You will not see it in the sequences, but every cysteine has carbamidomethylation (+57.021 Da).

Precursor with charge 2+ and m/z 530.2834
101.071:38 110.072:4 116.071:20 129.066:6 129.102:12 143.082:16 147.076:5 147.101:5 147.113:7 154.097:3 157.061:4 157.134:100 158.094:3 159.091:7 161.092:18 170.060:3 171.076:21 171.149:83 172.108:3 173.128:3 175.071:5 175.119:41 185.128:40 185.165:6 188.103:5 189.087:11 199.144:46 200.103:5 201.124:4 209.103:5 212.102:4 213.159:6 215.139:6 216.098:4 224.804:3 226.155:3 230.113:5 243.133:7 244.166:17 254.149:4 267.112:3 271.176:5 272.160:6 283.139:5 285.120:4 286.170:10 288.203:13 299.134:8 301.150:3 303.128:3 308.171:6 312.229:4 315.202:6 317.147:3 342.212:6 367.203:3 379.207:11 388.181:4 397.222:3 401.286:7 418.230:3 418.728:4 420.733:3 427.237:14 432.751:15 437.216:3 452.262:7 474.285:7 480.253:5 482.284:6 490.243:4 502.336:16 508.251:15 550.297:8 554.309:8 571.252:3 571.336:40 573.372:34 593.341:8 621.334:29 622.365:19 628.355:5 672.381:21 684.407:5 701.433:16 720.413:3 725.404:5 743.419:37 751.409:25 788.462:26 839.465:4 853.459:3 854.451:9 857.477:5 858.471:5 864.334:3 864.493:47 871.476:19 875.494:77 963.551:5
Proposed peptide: STQATPWLR - 99%
PTMs: none | Elemental formula: C47H74N14O14 | Monoisotopic mass: 1058.5509 Da | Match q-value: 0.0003 | Termini: one end was not made by the enzyme | Stretches of unproven order: S1-T2
Fragment ions: imm(Q) at 101.071, y1-17 at 158.094, imm(W) at 159.091, a2 at 161.092, b2-18 at 171.076, y1 at 175.119, b2 at 189.087, y2-17 at 271.176, int(TQA-18) at 283.139, y4^2 at 286.170, y2 at 288.203, b3-18 at 299.134, int(TQA) at 301.150, b3 at 317.147, b4 at 388.181, int(PWL) at 397.222, y7-18^2 at 427.237, y3 at 474.285, y4-17 at 554.309, y4 at 571.336, y5 at 672.381, y6-18 at 725.404, y6 at 743.419, y7-18 at 853.459, y7-17 at 854.451, y7 at 871.476

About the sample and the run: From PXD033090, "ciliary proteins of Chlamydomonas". Organism(s): Chlamydomonas reinhardtii. Sample conditions: strain: 21gr (CC-1690, mt+); genotype: wild type; material: cilia. Protease used: trypsin. Instrument: Q Exactive HF (fragmentation by HCD).